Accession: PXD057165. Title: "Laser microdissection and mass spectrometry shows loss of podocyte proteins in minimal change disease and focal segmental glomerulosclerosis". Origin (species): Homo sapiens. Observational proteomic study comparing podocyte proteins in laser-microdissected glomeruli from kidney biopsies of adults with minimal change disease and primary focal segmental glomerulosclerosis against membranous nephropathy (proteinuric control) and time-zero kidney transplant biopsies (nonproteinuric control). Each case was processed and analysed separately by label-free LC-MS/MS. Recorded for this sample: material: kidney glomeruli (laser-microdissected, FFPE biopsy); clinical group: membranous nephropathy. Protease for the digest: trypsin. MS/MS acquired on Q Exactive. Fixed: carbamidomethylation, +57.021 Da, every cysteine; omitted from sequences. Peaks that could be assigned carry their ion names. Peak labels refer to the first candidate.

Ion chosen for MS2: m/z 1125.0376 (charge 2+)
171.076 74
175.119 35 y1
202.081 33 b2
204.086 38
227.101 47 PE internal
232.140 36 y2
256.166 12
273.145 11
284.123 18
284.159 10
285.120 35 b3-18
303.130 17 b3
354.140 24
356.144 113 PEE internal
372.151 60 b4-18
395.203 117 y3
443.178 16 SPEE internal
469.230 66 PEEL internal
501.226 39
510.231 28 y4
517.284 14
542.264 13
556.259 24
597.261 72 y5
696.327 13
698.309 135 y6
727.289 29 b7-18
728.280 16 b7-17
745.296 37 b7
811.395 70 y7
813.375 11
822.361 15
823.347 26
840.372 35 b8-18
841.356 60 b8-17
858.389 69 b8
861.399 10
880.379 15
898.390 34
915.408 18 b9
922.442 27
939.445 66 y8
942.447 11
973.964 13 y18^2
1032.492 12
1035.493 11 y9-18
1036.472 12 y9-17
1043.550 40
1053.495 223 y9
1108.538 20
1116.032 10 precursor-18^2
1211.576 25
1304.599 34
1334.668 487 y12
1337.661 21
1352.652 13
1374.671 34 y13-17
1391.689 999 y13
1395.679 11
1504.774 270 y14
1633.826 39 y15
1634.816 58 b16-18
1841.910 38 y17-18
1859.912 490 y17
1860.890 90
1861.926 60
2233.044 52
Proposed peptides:
1) SNTSPEELGPLANQLTSDYGR (prob. 99%)
Precursor error: -0.1 ppm
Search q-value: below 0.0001
Protein match: Talin-1 (TLN1, Q9Y490)
Measured neutral mass: 2248.061 Da
Residues whose order the peaks leave open: S1-N2, P5-E6, P10-A12